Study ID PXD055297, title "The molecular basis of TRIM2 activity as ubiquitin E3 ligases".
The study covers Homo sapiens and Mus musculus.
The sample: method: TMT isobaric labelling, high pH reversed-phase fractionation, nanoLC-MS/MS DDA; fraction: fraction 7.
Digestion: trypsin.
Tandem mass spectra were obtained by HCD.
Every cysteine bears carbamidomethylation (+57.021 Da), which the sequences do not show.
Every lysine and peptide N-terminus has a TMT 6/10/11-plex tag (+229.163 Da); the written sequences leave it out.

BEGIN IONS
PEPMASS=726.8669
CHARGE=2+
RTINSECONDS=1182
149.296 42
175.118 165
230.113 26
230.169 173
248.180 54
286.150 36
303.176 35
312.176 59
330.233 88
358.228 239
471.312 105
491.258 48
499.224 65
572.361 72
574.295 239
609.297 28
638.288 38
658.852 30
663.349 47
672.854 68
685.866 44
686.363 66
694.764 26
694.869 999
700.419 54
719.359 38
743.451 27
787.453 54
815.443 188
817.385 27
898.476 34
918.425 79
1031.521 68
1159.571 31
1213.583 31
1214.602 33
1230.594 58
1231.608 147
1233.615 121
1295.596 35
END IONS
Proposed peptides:
* QLTQDM(ox)STQR	99%
Modifications: oxidation on M6
Matched intensity: 69%
Bond coverage: 8 of 9
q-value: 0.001
Order not shown by the fragments: S7-T8
Annotated peaks: y1 at 175.118; whole tag at 230.169; y2-NH3 at 286.150; y2 at 303.176; a1 at 330.233; b1 at 358.228; b2 at 471.312; y4 at 491.258; b3 at 572.361; y5-CH4SO at 574.295; y5 at 638.288; precursor-CH4SO++ at 694.869; b4 at 700.419; a5 at 787.453; b5 at 815.443; b6-CH4SO at 898.476; y8-CH4SO at 918.425